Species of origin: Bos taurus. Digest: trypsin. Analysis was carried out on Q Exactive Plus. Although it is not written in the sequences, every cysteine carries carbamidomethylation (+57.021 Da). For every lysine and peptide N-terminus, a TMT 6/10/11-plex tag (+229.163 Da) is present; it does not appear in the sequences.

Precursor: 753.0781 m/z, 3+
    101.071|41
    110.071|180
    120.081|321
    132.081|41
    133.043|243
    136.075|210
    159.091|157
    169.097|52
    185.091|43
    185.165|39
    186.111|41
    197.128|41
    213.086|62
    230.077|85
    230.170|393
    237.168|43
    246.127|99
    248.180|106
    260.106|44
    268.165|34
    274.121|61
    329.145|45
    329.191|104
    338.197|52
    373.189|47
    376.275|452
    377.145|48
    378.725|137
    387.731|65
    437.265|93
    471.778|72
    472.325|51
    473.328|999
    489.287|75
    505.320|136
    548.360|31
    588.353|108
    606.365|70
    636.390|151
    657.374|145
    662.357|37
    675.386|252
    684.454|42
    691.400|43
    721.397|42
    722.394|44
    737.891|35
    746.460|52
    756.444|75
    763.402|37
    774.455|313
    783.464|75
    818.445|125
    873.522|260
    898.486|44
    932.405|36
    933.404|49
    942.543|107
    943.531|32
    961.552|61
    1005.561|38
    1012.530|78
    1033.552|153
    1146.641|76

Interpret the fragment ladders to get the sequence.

Precursor: m/z 753.0781; charge: 3+; neutral mass: 2256.212 Da.

The y series is read from the C-terminus and starts from water plus a proton (19.018):
y1 376.275: +357.257 = K(+229.16)
y2 473.328: +97.053 = P
y3 636.390: +163.062 = Y
y4 783.464: +147.074 = F
y5 898.486: +115.022 = D
y6 1012.530: +114.044 = N
Difference between MH+ and the last y ion: 1244.69 = a gap of unknown composition

Start at 1.007 (a proton) and follow the b series from the N-terminus:
b? 489.287: +488.280 = a gap that could be C(+57.02) + V, or M + Q, after taking off the terminal +229.16
b? 588.353: +99.066 = V
b? 675.386: +87.033 = S
b? 774.455: +99.069 = V
b? 873.522: +99.067 = V
b? 1033.552: +160.030 = C(+57.02)
b? 1146.641: +113.089 = L/I

Between the cleavages of b 1146.641 and y 1012.530, by the precursor mass: 99.06 = V

Putting the steps together: <gap 488.280>VSVVCLVNDFYPK. This is not a full sequence. L stands for leucine or isoleucine, which have the same mass.

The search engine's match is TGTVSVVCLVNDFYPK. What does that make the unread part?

(+229.16)-TGT weighs 488.280, for the gap of 488.280.
Its calculated mass is 2256.223 Da, and the precursor gives 2256.212.

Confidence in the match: almost certain, 99%
Assignments:
imm(F): 120.08
imm(C(cam)): 133.04
imm(Y): 136.08
ND internal: 230.08
whole tag: 230.17
y2++: 237.17
CL-CO internal: 246.13
VC internal: 260.11
CL internal: 274.12
VND internal: 329.15
VCL internal: 373.19
y1: 376.28
NDF internal: 377.15
y2: 473.33
b3: 489.29
b4: 588.35
y3: 636.39
b5-H2O: 657.37
b5: 675.39
a6: 746.46
b6-H2O: 756.44
b6: 774.46
y4: 783.46
b7: 873.52
y5: 898.49
a8: 1005.56
y6: 1012.53
b8: 1033.55
b9: 1146.64